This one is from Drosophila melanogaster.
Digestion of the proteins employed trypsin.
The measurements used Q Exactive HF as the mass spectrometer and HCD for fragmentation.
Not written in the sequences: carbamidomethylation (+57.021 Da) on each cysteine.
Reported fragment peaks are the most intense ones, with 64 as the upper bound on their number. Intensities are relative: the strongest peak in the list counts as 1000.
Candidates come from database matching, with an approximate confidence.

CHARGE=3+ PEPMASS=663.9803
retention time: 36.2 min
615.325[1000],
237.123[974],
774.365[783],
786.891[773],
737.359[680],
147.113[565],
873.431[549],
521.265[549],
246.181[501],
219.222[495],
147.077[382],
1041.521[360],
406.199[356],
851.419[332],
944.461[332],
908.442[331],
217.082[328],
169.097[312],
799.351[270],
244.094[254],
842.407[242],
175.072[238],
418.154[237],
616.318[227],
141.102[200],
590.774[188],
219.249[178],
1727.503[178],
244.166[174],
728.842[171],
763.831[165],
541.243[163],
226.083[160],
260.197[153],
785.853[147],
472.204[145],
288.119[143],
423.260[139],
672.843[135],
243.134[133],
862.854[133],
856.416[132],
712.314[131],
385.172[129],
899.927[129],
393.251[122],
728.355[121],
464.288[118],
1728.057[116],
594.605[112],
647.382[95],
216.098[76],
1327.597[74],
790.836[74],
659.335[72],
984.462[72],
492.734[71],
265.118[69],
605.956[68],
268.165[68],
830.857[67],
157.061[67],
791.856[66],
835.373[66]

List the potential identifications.
1) SSNEVEDHRSEQQAFVK	0.99

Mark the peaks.
y(1) = 147.113, y(2) = 246.181, y(3) = 393.251, y(4) = 464.288, y(10)^2 = 615.325, y(11)^2 = 672.843, y(12)^2 = 737.359, y(13)^2 = 786.891, y(14)^2 = 851.419, y(15)^2 = 908.442, b(2) = 175.072, b(4) = 418.154, b(13)^2 = 763.831, b(14)^2 = 799.351, y(12)-18^2 = 728.355, y(12)-17^2 = 728.842, y(14)-18^2 = 842.407, y(15)-17^2 = 899.927, b(2)-18 = 157.061, b(14)-17^2 = 790.836, a(2) = 147.077, int. NE-28 = 216.098, int. SE = 217.082, int. NE-18 = 226.083, int. NE = 244.094, int. NEVE = 472.204

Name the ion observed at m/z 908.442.
Ion y(15)^2 is the peak at m/z 908.442: the last 15 residues (NEVEDHRSEQQAFVK), charge 2+.

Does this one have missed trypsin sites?
1, after R9.

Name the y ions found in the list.
y1, y2, y3, y4, y10, y11, y12, y13, y14 and y15.